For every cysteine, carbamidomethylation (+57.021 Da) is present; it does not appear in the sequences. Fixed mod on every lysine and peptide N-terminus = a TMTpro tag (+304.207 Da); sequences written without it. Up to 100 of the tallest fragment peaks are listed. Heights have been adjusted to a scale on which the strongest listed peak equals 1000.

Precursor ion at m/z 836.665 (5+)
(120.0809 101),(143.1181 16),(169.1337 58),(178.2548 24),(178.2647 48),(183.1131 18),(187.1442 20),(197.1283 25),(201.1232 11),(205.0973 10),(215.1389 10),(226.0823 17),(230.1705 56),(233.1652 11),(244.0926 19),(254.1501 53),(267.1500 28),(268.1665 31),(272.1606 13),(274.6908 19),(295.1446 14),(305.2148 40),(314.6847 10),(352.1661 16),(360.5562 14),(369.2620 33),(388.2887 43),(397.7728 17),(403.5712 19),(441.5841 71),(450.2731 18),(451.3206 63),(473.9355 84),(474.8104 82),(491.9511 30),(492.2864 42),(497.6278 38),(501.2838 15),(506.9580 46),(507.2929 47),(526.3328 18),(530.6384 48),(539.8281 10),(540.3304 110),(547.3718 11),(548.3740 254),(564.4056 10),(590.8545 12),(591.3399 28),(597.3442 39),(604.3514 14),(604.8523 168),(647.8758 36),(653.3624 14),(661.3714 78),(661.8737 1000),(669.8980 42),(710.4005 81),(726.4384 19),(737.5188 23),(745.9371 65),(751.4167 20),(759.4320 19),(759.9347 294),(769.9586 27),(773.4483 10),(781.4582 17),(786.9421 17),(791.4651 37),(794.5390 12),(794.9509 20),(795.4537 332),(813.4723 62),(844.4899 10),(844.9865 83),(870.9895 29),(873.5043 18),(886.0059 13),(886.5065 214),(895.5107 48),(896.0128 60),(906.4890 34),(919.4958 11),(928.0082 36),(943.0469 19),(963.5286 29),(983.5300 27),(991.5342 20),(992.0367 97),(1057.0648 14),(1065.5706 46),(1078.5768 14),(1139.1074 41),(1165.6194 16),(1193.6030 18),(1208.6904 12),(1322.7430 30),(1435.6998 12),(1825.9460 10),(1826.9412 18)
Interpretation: KGPGMENPVAVTIFFGANDSSLKDENPK - secure
PTMs: only the fixed ones
Chemical formula: C162[13C]28H304N38[15N]8O55S
Monoisotopic mass: 4178.2828 Da
Bond coverage: 25 of 27
Peak annotations:
immonium F	120.08
PV-CO internal	169.13
VT-H2O internal	183.11
TI-CO internal	187.14
PV internal	197.13
VT internal	201.12
FG internal	205.10
TI internal	215.14
EN-H2O internal	226.08
EN internal	244.09
AVT-H2O internal	254.15
FF-CO internal	267.15
PVA internal	268.17
AVT internal	272.16
y2++	274.69
FF internal	295.14
cleaved tag	305.21
FFG internal	352.17
b1++	369.26
b2++	397.77
y1	451.32
b4++	474.81
b5++	540.33
y2	548.37
b6++	604.85
b7-NH3++	653.36
b7++	661.87
y6++	669.90
b8++	710.40
y7++	726.44
b1	737.52
b9-NH3++	751.42
b9++	759.93
y8++	769.96
y4-H2O	773.45
b10-NH3++	786.94
y4	791.47
b2	794.54
b10++	795.45
y9++	813.47
b11++	844.99
y10++	870.99
b12-H2O++	886.51
b12++	895.51
b12++ iso1	896.01
y5	906.49
y11-NH3++	919.50
y11++	928.01
b13-H2O++	943.05
y12++	963.53
y13-NH3++	983.53
y13++	992.04
y14-NH3++	1057.06
y14++	1065.57
y15++	1139.11
b6	1208.69
b7	1322.74

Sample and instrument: This sample is of Mus musculus origin. Experimental condition: material: heart. Protease: trypsin. MS instrument: Orbitrap Fusion Lumos | fragmentation: HCD.